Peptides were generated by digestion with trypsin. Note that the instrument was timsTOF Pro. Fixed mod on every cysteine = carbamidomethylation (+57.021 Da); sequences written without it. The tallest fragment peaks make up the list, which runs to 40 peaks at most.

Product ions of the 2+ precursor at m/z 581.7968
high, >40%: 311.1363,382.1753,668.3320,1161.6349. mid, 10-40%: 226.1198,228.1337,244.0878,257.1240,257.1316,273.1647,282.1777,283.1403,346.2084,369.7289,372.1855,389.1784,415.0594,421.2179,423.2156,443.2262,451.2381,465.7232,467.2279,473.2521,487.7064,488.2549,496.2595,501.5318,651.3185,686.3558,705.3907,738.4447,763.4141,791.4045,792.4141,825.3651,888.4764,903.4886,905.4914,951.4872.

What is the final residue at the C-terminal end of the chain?
That is glutamine (Q).

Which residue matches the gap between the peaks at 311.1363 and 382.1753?
Subtraction gives 71.0390, which matches the residue mass of alanine (A) (71.0371).

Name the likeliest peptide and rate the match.
FYALPQAPQQ (99%)

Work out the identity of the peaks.
226.1198 is PQ internal | 257.1240 is y2-H2O | 282.1777 is ALP internal | 283.1403 is a2 | 311.1363 is b2 | 372.1855 is y3 | 382.1753 is b3 | 443.2262 is y4 | 651.3185 is y6-NH3 | 668.3320 is y6 | 763.4141 is a7 | 791.4045 is b7 | 792.4141 is b7 isotope

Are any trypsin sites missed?
None.

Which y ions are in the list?
y3, y4 and y6.